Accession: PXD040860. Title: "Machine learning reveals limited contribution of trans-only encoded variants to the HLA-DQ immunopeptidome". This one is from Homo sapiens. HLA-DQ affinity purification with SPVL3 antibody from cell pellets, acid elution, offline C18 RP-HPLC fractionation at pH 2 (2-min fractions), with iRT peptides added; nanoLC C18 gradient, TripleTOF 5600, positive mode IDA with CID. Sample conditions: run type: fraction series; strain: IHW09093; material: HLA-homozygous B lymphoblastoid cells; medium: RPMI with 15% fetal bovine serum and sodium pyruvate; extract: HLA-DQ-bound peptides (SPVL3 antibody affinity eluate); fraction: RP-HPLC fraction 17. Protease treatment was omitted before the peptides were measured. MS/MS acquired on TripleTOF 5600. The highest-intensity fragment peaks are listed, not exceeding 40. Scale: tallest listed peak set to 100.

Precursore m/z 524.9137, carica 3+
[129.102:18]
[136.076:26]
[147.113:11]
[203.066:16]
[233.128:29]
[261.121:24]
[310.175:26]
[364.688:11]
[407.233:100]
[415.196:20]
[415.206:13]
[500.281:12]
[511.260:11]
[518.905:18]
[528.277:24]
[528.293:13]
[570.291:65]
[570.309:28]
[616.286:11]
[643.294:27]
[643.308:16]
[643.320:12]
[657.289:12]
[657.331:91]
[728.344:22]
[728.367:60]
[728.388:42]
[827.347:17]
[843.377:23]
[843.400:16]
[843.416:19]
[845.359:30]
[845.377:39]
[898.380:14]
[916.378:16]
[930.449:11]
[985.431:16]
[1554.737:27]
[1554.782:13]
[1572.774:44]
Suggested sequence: DNKGIDSDASYPYK
How sure: 99%
Chemical formula: C68H101N17O26; Calculated mass: 1571.7104 Da; Error: +5.7 ppm; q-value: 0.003; From protein: Cathepsin S (CTSS, P25774); Organism: Homo sapiens; Observed mass: 1571.719 Da
Peak assignments:
147.113	y1
310.175	y2
407.233	y3
570.291	y4
657.331	y5
728.367	y6
364.688	y6++
843.377	y7
930.449	y8
415.196	b4
528.277	b5
643.308	b6
845.359	b8
916.378	b9
129.102	y1-H2O
511.260	b5-NH3
827.347	b8-H2O
898.380	b9-H2O
985.431	b10-H2O
500.281	a5
518.905	precursor-H2O+++
203.066	int. DS
233.128	int. YP-CO
261.121	int. YP
136.076	immonium Y